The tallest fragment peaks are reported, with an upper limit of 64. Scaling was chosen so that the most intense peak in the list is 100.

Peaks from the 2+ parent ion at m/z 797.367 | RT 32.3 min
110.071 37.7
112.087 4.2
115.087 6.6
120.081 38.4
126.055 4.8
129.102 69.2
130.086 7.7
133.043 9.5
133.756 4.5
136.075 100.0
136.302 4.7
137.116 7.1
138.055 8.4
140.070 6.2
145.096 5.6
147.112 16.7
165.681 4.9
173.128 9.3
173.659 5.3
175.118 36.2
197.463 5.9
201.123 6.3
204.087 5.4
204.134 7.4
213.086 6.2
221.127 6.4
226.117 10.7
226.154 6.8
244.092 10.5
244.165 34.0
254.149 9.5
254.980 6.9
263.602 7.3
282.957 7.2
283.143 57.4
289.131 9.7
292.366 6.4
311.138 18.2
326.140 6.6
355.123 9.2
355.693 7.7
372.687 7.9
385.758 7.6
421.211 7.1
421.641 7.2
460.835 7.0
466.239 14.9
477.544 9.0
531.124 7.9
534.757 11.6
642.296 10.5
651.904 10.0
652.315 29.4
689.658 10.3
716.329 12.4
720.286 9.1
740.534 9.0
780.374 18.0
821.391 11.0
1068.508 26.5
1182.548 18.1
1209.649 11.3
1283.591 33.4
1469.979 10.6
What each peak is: {"y1 +R": 175.118, "y3 +YQ": 466.239, "y4 +W": 652.315, "y5 +Q": 780.374, "y7 +C[Carbamidomethyl]K": 1068.508, "y7^2+": 534.757, "y8 +N": 1182.548, "y9 +T": 1283.591, "y9^2+": 642.296, "b2 +YF": 311.138, "a2": 283.143, "internal-C[Carbamidomethyl]K": 289.131, "immonium R-NH3": 112.087, "immonium F": 120.081, "immonium C(cam)": 133.043, "immonium Y": 136.075}
Best hit: YFTNC[Carbamidomethyl]KQWYQR (0.99)
Modifications: carbamidomethylation on C5
Chemical formula: C73H100N20O19S
From protein: Transforming growth factor-beta-induced protein ig-h3 (TGFBI, Q15582)
Protein's organism: Homo sapiens
Measured neutral mass: 1592.719 Da
Order not shown by the fragments: Y1-F2, C5-K6, Y9-Q10

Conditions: Species sampled: Homo sapiens. Recorded for this sample: strain: MDA-MB-231; material: conditioned medium (secretome); method: SILAC, Q Exactive. Enzymatic digestion was performed using trypsin. These are HCD spectra.